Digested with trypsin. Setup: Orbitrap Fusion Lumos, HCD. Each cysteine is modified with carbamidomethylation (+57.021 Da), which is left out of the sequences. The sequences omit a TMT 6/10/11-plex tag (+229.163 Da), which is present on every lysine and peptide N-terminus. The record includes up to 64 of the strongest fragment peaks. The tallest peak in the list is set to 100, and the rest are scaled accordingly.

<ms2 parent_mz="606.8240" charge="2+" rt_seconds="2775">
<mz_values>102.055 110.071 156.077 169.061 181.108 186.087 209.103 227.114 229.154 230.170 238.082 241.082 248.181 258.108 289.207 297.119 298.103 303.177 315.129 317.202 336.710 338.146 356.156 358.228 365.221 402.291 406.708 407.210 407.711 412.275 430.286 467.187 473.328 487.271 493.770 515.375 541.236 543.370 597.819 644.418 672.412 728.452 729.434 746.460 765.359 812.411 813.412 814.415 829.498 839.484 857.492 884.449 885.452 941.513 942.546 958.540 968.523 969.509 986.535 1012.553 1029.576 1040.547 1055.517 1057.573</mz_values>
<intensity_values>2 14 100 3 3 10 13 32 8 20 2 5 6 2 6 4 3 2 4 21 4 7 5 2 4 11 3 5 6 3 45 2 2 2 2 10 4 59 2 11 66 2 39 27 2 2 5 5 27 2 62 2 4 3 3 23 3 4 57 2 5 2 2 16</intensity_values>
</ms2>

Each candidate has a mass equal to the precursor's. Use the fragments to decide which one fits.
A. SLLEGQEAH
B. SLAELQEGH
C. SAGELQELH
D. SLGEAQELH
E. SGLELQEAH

Choice A (SLLEGQEAH). Matched b and y ions by option: 12 for A, 4 for B, 3 for C, 4 for D and 8 for E.

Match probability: 99%
Peak assignments: 156.08: y1 | 672.41: b4 | 857.49: b6 | 543.37: b3 | 986.54: b7 | 430.29: b2 | 729.43: b5 | 227.11: y2 | 829.50: a6 | 958.54: a7 | 317.20: b1 | 230.17: cleaved tag | 1057.57: b8 | 110.07: imm. H | 209.10: y2-H2O | 644.42: a4 | 402.29: a2 | 515.38: a3 | 186.09: internal GQ | 338.15: y3-H2O | 289.21: a1 | 1029.58: a8 | 356.16: y3 | 315.13: internal EGQ | 969.51: b7-NH3 | 541.24: y5 | 297.12: internal EGQ-H2O | 968.52: b7-H2O | 412.28: b2-H2O | 597.82: parent-H2O^2 | 839.48: b6-H2O | 765.36: y7-H2O | 102.06: imm. E | 467.19: y4-NH3 | 1040.55: b8-NH3 | 258.11: internal QE